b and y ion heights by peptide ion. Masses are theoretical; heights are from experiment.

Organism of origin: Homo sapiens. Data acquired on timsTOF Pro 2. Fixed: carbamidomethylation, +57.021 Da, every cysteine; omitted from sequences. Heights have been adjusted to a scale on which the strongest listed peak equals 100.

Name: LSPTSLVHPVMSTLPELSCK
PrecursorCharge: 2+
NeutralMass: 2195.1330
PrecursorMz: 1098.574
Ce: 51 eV
m_z: [394.175, 599.340, 698.408, 733.355, 835.467, 1031.588, 1034.519, 1165.559, 1498.739]
rel: [95, 80, 100, 70, 37, 94, 7, 67, 36]
label: ["y3", "b6", "b7", "y6", "b8", "b10", "y9", "y10", "y13"]

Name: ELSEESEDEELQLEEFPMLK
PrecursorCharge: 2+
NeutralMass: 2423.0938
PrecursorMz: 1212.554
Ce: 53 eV
m_z: [488.290, 588.251, 635.359, 675.283, 764.401, 893.444, 919.353, 1006.528, 1048.395, 1134.586, 1177.438, 1290.522, 1376.713, 1620.783]
rel: [100, 65, 87, 78, 94, 48, 61, 23, 48, 16, 8, 49, 19, 50]
label: ["y4", "b5", "y5", "b6", "y6", "y7", "b8", "y8", "b9", "y9", "b10", "b11", "y11", "y13"]

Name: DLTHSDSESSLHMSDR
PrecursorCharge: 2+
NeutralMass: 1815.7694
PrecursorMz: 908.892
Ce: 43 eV
m_z: [467.225, 508.218, 645.277, 669.284, 758.361, 885.358, 932.425, 1061.468, 1172.507]
rel: [100, 88, 75, 88, 80, 48, 56, 20, 48]
label: ["b4", "y4", "y5", "b6", "y6", "b8", "y8", "y9", "b11"]

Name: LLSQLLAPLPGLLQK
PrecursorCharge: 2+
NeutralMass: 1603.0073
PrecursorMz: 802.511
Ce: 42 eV
m_z: [442.266, 555.350, 655.414, 668.434, 865.551, 1049.672, 1377.846]
rel: [99, 51, 56, 100, 99, 83, 46]
label: ["b4", "b5", "y6", "b6", "y8", "y10", "y13"]

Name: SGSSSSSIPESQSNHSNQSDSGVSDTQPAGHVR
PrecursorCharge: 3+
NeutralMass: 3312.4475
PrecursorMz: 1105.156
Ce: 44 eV
m_z: [406.157, 580.221, 636.358, 693.305, 764.416, 1311.082]
rel: [87, 66, 66, 99, 100, 47]
label: ["b5", "b7", "y6", "b8", "y7", "y25++"]

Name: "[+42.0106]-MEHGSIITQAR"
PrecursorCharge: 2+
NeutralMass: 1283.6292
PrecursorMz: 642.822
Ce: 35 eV
m_z: [440.160, 475.262, 497.181, 588.346, 788.462, 845.484]
rel: [53, 77, 100, 59, 41, 83]
label: ["b3", "y4", "b4", "y5", "y7", "y8"]

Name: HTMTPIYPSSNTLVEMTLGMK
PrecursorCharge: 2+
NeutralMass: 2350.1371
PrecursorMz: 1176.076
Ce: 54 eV
m_z: [239.114, 471.202, 681.339, 809.390, 844.402, 1021.542, 1028.487]
rel: [33, 38, 100, 5, 32, 38, 62]
label: ["b2", "b4", "b6", "y7", "b7", "y9", "b9"]

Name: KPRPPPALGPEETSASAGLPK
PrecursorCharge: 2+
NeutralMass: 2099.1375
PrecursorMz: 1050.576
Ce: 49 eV
m_z: [244.166, 357.250, 414.271, 576.362, 744.452, 831.457, 1243.616, 1457.775, 1528.812]
rel: [82, 100, 62, 80, 74, 31, 66, 32, 70]
label: ["y2", "y3", "y4", "b5", "b7", "y9", "y13", "b14", "b15"]

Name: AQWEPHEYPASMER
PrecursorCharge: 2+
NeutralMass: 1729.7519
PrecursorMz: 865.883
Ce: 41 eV
m_z: [690.324, 853.387, 878.379, 982.430, 1041.443, 1216.542, 1345.584]
rel: [100, 50, 42, 47, 50, 71, 60]
label: ["y6", "y7", "b7", "y8", "b8", "y10", "y11"]

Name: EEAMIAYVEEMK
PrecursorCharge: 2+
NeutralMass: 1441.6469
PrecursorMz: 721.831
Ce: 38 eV
m_z: [330.130, 536.238, 574.254, 635.307, 798.370, 869.407, 982.491, 1113.532, 1184.569]
rel: [64, 41, 51, 100, 94, 62, 81, 45, 62]
label: ["b3", "y4", "b5", "y5", "y6", "y7", "y8", "y9", "y10"]

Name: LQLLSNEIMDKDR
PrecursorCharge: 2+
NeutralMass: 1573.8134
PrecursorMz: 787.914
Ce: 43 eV
m_z: [355.234, 418.241, 664.308, 777.392, 906.435, 1020.478, 1107.510, 1220.594, 1333.678]
rel: [57, 51, 100, 58, 52, 42, 53, 35, 24]
label: ["b3", "y3", "y5", "y6", "y7", "y8", "y9", "y10", "y11"]

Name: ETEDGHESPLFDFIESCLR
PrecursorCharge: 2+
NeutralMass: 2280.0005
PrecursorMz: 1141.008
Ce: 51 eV
m_z: [535.266, 664.308, 798.290, 885.322, 924.461, 1039.488, 1095.459, 1242.527, 1396.693]
rel: [68, 55, 34, 100, 38, 54, 30, 39, 33]
label: ["y4", "y5", "b7", "b8", "y7", "y8", "b10", "b11", "y11"]

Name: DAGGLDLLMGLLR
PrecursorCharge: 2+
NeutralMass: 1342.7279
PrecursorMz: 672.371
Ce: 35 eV
m_z: [414.198, 458.309, 529.225, 589.349, 702.433, 815.517, 930.544, 1100.650, 1157.671]
rel: [50, 56, 26, 51, 100, 46, 54, 22, 12]
label: ["b5", "y4", "b6", "y5", "y6", "y7", "y8", "y10", "y11"]